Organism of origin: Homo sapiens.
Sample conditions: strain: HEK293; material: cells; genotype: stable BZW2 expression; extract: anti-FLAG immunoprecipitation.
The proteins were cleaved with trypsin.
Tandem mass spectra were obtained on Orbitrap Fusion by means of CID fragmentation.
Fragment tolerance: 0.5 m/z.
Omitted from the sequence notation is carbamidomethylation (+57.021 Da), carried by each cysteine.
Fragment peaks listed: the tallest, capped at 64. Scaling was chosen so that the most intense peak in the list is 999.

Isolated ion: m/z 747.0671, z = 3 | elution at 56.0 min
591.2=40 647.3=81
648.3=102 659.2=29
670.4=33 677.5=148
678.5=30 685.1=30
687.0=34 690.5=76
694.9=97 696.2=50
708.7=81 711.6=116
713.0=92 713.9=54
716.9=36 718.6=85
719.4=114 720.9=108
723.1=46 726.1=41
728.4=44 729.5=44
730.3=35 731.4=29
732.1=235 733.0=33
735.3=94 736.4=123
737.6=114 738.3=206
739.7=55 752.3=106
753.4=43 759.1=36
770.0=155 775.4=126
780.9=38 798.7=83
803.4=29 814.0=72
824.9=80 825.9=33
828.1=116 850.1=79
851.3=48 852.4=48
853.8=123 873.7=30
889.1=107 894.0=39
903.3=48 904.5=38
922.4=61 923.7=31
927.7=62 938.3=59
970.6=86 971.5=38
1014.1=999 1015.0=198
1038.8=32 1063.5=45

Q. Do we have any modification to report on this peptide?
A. Yes, this peptide has a heavy SILAC label on K20.

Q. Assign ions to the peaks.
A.
| m/z | ion |
|---|---|
| 752.3 | y_6 |
| 824.9 | y_15 2+ |
| 889.1 | y_16 2+ +Q |
| 970.6 | y_17 2+ +Y |
| 1014.1 | y_18 2+ +S |
| 591.2 | b_5 |
| 803.4 | b_7 +VI |
| 694.9 | b_13 2+ |
| 775.4 | y_14 2+ or a_7 |
| 753.4 | y_6 iso1 |

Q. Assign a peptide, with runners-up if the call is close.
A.
- IVSYQVIGEDNVAVPSHLYK(+8) 99%

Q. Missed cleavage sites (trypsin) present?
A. None present.

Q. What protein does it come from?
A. Nuclease EXOG, mitochondrial (EXOG, Q9Y2C4), residues 211 to 230.

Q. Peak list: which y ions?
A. y6, y15, y16, y17 and y18.